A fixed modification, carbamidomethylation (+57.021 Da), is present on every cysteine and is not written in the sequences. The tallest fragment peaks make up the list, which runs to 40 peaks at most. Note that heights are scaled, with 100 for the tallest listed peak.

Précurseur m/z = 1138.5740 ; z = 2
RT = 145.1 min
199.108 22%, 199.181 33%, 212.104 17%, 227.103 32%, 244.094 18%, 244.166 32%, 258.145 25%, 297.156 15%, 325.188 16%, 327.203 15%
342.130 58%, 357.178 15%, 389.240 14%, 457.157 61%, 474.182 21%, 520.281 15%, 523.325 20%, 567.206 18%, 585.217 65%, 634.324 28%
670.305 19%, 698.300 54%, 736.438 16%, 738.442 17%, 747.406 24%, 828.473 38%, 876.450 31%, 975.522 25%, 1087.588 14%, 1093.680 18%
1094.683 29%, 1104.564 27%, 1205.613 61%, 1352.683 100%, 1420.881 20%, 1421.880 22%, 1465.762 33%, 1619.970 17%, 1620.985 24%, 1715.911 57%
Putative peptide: LIPEDDQIFTEVELNMLEK
Estimated confidence: near certain, 99%
Close rivals: n/a
Theoretical neutral mass: 2275.1294 Da
Precursor mass error: +1.8 ppm
Explained intensity: 56%
Bonds covered: 10 of 18
Protein match: Hypoxia up-regulated protein 1 (hyou1, A0A8C4DSY5)
Protein's organism: Dicentrarchus labrax
Fragment matches:
a2 199.18
y2-18 258.15
int. PED 342.13
int. DQI 357.18
y3 389.24
int. PEDD 457.16
y4 520.28
int. PEDDQ 585.22
y5 634.32
int. PEDDQI 698.30
y6 747.41
y7 876.45
y8 975.52
y9 1104.56
y10 1205.61
y11 1352.68
y12 1465.76

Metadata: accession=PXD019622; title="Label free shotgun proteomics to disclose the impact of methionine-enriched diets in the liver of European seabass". The origin of the sample is Dicentrarchus labrax. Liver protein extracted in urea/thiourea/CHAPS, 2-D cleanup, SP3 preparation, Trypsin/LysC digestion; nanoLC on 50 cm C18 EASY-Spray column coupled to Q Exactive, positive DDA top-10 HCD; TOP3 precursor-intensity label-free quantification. Digestion enzyme: trypsin. The spectra were recorded on Q Exactive.